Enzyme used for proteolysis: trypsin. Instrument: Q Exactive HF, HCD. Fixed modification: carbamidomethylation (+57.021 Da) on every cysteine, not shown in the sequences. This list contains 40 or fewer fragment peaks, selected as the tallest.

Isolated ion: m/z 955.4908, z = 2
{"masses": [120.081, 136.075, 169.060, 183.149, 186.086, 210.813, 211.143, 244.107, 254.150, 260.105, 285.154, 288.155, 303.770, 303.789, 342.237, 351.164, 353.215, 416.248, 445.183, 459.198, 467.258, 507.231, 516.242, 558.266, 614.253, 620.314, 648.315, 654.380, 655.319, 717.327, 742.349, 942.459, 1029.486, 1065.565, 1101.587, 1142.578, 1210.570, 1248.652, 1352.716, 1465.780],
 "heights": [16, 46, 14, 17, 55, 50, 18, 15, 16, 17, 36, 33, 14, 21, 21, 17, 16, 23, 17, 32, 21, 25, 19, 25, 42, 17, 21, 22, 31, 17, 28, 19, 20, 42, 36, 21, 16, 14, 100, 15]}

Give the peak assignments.
y3 = 288.155; y4 = 416.248; y8 = 942.459; y9 = 1029.486; y10 = 1142.578; y12 = 1352.716; y13 = 1465.780; b2 = 186.086; b3 = 285.154; b4 = 445.183; b5 = 558.266; b6 = 655.319; b10 = 1065.565; b2-NH3 = 169.060; LP-CO internal = 183.149; LP internal = 211.143; VC internal = 260.105

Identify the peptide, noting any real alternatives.
GQVCLPIISPENWKPAT
Assignment confidence: 0.99

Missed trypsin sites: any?
No site was missed.

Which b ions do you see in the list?
b2, b3, b4, b5, b6 and b10.